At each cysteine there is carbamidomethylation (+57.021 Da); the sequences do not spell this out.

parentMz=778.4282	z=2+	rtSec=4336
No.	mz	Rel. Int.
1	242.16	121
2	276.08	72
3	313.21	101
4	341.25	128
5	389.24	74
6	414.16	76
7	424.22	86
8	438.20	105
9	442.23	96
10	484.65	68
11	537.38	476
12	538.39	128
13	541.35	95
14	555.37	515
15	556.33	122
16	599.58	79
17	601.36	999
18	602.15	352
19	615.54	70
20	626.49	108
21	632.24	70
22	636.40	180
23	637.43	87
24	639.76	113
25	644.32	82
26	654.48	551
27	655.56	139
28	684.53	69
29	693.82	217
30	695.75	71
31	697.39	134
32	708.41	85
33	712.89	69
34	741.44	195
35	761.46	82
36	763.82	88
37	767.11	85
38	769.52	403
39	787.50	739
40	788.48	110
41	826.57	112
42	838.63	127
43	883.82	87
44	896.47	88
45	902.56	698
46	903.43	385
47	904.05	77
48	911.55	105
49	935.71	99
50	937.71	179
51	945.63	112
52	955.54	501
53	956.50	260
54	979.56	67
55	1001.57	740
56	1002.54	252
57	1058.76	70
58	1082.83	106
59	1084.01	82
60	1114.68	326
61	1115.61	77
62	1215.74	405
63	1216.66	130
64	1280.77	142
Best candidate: GIAVTLVDWPDLTR
Conf.: very high, 99%
Calculated mass: 1554.8406 Da
Mass error: +0.8 ppm
Share of listed intensity explained: 70%
Bonds covered: 9 of 13
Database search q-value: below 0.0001
Taxon: Cutibacterium granulosum
Order taken from the database: G1-A3, P10-D11, T13-R14
Assignments: [(242.16, "b3"), (276.08, "y2"), (313.21, "a4"), (341.25, "b4"), (389.24, "y3"), (424.22, "b5-H2O"), (442.23, "b5"), (537.38, "b6-H2O"), (538.39, "b6-H2O M+1"), (555.37, "b6"), (556.33, "b6 M+1"), (599.58, "y10-H2O^2"), (601.36, "y5"), (626.49, "a7"), (636.40, "b7-H2O"), (637.43, "b7-H2O M+1"), (654.48, "b7"), (655.56, "b7 M+1"), (684.53, "y12-H2O^2"), (787.50, "y6"), (788.48, "y6 M+1"), (902.56, "y7"), (903.43, "y7 M+1"), (955.54, "b9"), (956.50, "b9 M+1"), (1001.57, "y8"), (1002.54, "y8 M+1"), (1114.68, "y9"), (1115.61, "y9 M+1"), (1215.74, "y10"), (1216.66, "y10 M+1"), (1280.77, "b12")]

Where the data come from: Origin (species): Cutibacterium granulosum DSM 20700. Protease: trypsin. The peptide ions were fragmented by CID; the mass spectrometer was Orbitrap Fusion Lumos. Low-resolution MS/MS; allow 0.5 m/z on fragment masses.